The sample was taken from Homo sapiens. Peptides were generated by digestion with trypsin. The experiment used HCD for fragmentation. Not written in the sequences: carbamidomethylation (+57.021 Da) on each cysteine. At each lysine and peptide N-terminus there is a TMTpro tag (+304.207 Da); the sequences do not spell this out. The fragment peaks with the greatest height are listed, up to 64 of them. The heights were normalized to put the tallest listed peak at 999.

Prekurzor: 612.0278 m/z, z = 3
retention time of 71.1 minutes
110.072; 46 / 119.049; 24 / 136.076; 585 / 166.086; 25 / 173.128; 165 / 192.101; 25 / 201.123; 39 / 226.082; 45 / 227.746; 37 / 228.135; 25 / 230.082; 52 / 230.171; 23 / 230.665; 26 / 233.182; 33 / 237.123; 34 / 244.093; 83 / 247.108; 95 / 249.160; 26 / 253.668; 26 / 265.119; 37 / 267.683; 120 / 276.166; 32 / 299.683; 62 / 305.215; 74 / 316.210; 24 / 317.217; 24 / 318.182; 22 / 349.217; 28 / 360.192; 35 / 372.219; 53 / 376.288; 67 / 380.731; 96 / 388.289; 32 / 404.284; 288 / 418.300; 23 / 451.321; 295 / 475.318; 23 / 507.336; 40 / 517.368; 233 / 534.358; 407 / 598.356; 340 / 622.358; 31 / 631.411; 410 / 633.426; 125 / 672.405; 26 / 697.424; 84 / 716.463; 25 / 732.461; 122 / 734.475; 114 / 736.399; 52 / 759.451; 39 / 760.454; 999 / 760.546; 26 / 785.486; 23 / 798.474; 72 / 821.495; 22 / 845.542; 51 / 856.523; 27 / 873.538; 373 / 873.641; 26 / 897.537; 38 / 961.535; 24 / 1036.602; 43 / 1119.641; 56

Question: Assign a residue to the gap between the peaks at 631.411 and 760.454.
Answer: The observed gap, 129.043, agrees with the residue mass of glutamate (E), 129.043.

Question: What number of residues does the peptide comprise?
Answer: 10 residues long.

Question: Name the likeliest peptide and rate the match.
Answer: VLNELYTVM(ox)K
Conf.: confident, 99%
Not ruled out: none close

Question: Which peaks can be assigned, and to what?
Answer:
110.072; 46 unassigned / 119.049; 24 unassigned / 136.076; 585 imm. Y / 166.086; 25 unassigned / 173.128; 165 int TV-CO / 192.101; 25 unassigned / 201.123; 39 int TV / 226.082; 45 int NE-H2O / 227.746; 37 unassigned / 228.135; 25 int LN / 230.082; 52 unassigned / 230.171; 23 unassigned / 230.665; 26 unassigned / 233.182; 33 unassigned / 237.123; 34 int YT-CO / 244.093; 83 int NE / 247.108; 95 int YT-H2O / 249.160; 26 unassigned / 253.668; 26 unassigned / 265.119; 37 int YT / 267.683; 120 y2-CH4SO^2 / 276.166; 32 unassigned / 299.683; 62 y2^2 / 305.215; 74 cleaved tag / 316.210; 24 unassigned / 317.217; 24 y3-CH4SO^2 / 318.182; 22 unassigned / 349.217; 28 y3^2 / 360.192; 35 unassigned / 372.219; 53 unassigned / 376.288; 67 a1 / 380.731; 96 unassigned / 388.289; 32 unassigned / 404.284; 288 b1 / 418.300; 23 unassigned / 451.321; 295 y1 / 475.318; 23 unassigned / 507.336; 40 unassigned / 517.368; 233 b2 / 534.358; 407 y2-CH4SO / 598.356; 340 y2 / 622.358; 31 unassigned / 631.411; 410 b3 / 633.426; 125 y3-CH4SO / 672.405; 26 unassigned / 697.424; 84 y3 / 716.463; 25 unassigned / 732.461; 122 a4 / 734.475; 114 y4-CH4SO / 736.399; 52 unassigned / 759.451; 39 unassigned / 760.454; 999 b4 / 760.546; 26 unassigned / 785.486; 23 unassigned / 798.474; 72 y4 / 821.495; 22 unassigned / 845.542; 51 a5 / 856.523; 27 unassigned / 873.538; 373 b5 / 873.641; 26 unassigned / 897.537; 38 y5-CH4SO / 961.535; 24 y5 / 1036.602; 43 b6 / 1119.641; 56 b7-H2O

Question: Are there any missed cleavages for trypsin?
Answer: It has none.

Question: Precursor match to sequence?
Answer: That is an error of +2.7 ppm, since the calculated m/z is 612.0262.